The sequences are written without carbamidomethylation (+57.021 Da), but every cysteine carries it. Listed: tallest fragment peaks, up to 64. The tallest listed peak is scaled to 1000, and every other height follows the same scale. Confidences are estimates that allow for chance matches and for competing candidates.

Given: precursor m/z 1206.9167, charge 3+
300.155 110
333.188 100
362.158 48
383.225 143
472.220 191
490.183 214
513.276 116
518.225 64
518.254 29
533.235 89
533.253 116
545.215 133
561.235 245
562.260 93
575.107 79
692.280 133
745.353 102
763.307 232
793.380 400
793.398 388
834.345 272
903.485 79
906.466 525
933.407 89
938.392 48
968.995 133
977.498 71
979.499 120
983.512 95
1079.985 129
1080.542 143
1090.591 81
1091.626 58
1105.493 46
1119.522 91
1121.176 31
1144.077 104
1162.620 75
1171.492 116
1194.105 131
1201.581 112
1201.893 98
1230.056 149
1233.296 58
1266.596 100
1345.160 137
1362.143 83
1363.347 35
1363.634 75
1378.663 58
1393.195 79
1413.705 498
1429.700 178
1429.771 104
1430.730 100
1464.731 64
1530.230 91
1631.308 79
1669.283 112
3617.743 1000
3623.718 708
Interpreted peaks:
mz,ion
333.188,y3
793.380,y7
906.466,y8
977.498,y9
1090.591,y10
979.499,y18²⁺
1194.105,y22²⁺
1393.195,y26²⁺
561.235,b5
692.280,b6
763.307,b7
834.345,b8
933.407,b9
300.155,internal VEA
Peptide candidates:
#1 TCVEAMAAVNGQTQSLHTNSLDEALALPTDFSAR (prob. 90%)
PTMs: only the fixed ones | Chemical formula: C151H244N44O55S2 | Monoisotopic mass: 3617.7090 Da | Precursor mass error: +5.3 ppm | Bond coverage: 12 of 33 | Source protein: Methylmalonyl-CoA mutase (CCNA_02459, A0A0H3C9U4)

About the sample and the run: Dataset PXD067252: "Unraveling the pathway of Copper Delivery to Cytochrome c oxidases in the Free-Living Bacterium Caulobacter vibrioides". The sample is from Caulobacter vibrioides NA1000. The proteins had been digested by trypsin. Note that the instrument was timsTOF Pro.